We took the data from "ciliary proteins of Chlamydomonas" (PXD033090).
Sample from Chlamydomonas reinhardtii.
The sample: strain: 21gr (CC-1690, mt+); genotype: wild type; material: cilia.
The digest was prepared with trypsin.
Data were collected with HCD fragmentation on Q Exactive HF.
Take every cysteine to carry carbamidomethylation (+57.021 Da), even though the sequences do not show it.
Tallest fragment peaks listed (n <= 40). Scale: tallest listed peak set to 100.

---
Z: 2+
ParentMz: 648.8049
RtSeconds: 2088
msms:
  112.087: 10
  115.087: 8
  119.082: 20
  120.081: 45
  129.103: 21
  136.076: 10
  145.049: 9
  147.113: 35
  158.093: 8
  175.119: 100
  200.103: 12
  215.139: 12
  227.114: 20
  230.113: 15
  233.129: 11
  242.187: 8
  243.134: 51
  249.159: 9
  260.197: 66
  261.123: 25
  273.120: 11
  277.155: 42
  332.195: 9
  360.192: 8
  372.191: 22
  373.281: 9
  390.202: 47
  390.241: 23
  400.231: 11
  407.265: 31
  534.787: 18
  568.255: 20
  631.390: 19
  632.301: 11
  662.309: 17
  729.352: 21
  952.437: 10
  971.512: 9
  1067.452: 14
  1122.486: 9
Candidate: SRLEQDFMDR
Reliability: tentative
Runners-up: none
Precursor neutral mass: 1295.595 Da
Explained peaks: 112.09 imm R-NH3 | 120.08 imm F | 158.09 y1-NH3 | 175.12 y1 | 227.11 b2-NH3 | 273.12 y2-NH3 | 568.26 y4 | 729.35 b6 | 1122.49 b9